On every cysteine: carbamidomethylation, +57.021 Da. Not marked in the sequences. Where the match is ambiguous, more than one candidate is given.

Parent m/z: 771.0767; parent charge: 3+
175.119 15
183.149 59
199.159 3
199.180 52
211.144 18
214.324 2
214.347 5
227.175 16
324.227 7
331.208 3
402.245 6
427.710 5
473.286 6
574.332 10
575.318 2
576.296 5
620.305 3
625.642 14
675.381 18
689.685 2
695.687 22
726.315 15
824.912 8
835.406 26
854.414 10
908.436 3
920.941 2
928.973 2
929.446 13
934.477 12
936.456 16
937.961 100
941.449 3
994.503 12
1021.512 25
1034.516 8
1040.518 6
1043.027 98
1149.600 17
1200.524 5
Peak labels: 175.12: y(1), 183.15: int. LP-CO, 199.18: a(2), 211.14: int. LP, 227.18: b(2), 324.23: b(3), 331.21: y(3), 402.25: y(4), 473.29: y(5), 574.33: y(6), 675.38: y(7), 695.69: y(19)^3+, 726.32: int. PERNND, 824.91: y(15)^2+, 835.41: y(8), 929.45: y(17)-NH3^2+, 934.48: y(9), 937.96: y(17)^2+, 994.50: y(18)^2+, 1021.51: y(10), 1034.52: y(19)-NH3^2+, 1043.03: y(19)^2+, 1149.60: y(11)
What it could be: {"LLPIPERNNDKSVCTTAAVGR": "99%"}
PTMs: only the fixed ones; Elemental formula: C97H167N31O32S; Calculated monoisotopic mass: 2310.2114 Da; Error: -1.4 ppm; Intensity explained: 86%; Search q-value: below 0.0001; Taxon: Dreissena polymorpha; Order not shown by the fragments: P5-E6, R7-D10, V19-G20

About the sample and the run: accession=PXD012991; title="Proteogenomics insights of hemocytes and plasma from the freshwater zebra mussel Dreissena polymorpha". Organism(s): Dreissena polymorpha. Protease: trypsin. Acquisition instrument: Q Exactive.